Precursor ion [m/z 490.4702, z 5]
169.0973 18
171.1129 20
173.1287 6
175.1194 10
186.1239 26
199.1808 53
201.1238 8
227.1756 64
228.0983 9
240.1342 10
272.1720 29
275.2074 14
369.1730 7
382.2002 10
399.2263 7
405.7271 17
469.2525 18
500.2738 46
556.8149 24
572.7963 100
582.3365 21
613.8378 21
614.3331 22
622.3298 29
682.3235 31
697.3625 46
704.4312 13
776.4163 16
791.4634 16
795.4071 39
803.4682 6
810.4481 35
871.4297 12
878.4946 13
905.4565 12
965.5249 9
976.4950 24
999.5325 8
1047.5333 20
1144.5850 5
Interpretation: KWRELATNLNVGTSSSAASSLKK
Chance of being right: 0.90
Molecular formula: C105H178N32O35; Theoretical neutral mass: 2447.3132 Da; Precursor error: +0.6 ppm; Matched intensity: 18%; Bond coverage: 8 of 22; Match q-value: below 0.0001; Measured neutral mass: 2447.315 Da; Order not fixed by the main ion series: K1-N8, V11-T13, A17-L21
Peaks accounted for:
- 500.2738: b8++
- 556.8149: b9++
- 613.8378: b10++
- 791.4634: y8
- 275.2074: y2
- 878.4946: y9
- 704.4312: y7
- 965.5249: y10
- 999.5325: b8
Looks chimeric with: GLLDLGHAGK [z=2] - b2 171.1129, b4 399.2263, y5 469.2525, y6 582.3365, y7 697.3625, y8 810.4481

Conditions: Species sampled: Mus musculus. The sample: material: nuclear extract; extract: GFP-trap immunoprecipitate. enzyme=trypsin. Fragment spectra were generated by HCD and measured on Q Exactive HF-X.